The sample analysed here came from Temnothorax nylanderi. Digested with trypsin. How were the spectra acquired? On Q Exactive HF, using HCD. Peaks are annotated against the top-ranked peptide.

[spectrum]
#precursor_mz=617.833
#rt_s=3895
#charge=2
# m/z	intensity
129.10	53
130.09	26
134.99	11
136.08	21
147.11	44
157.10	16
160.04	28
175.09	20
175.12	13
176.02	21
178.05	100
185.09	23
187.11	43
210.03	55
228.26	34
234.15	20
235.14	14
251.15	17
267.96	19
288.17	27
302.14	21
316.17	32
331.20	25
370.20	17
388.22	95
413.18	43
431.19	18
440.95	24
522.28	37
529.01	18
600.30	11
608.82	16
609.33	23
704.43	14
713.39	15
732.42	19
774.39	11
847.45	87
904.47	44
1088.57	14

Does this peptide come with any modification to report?
Yes, as follows: deamidation on N7.

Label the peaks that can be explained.
y1-H2O (129.10), y1-NH3 (130.09), y1 (147.11), internal PS-CO (157.10), internal PS (185.09), y2 (234.15), y3 (331.20), y4-H2O (370.20), y4 (388.22), b4 (522.28), precursor-H2O²⁺ (608.82), precursor-NH3²⁺ (609.33), a6 (704.43), y7 (713.39), b6 (732.42), b7 (847.45), b8 (904.47), b10 (1088.57)

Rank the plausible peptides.
- RAFFPLN[Deamidated]GPSK	99%

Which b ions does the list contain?
b4, b6, b7, b8 and b10.

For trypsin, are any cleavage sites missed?
Uncut after R1; total 1.